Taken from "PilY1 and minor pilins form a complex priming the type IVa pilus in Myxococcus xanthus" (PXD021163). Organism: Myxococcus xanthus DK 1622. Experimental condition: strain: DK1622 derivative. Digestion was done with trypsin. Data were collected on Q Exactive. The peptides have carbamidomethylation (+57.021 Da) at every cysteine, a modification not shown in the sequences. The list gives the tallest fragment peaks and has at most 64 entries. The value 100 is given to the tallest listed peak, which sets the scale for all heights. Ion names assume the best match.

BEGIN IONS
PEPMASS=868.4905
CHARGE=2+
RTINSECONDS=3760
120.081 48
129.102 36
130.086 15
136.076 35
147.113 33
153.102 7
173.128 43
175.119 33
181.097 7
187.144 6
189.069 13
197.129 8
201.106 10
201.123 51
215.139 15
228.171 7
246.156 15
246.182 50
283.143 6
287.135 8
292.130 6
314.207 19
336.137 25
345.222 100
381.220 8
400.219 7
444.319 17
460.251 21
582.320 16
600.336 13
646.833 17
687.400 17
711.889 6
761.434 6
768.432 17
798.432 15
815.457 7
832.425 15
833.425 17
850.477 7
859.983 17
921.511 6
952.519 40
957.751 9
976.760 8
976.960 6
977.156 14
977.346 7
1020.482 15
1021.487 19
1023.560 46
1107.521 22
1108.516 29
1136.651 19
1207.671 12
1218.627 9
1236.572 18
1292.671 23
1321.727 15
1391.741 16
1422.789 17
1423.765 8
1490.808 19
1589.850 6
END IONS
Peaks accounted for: 147.113 y1, 246.182 y2, 444.319 y4, 687.400 y7, 815.457 y8, 952.519 y9, 1023.560 y10, 1136.651 y11, 1207.671 y12, 1321.727 y13, 1422.789 y14, 711.889 y14^2, 768.432 y15^2, 201.123 b2, 314.207 b3, 600.336 b6, 921.511 b9, 1292.671 b13, 646.833 b13^2, 1391.741 b14, 1490.808 b15, 1589.850 b16, 129.102 y1-H2O, 130.086 y1-NH3, 228.171 y2-H2O, 798.432 y8-NH3, 582.320 b6-H2O, 173.128 a2, 859.983 p-NH3^2, 187.144 int LT-CO, 197.129 int LT-H2O, 215.139 int LT, 287.135 int TNA, 400.219 int LTNA
Candidates:
1. SILTNALAHQGADVVVK, 0.99
Molecular formula: C76H130N22O24
Precursor error: +2.1 ppm
Explained intensity: 55%
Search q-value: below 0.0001
Neutral mass: 1734.966 Da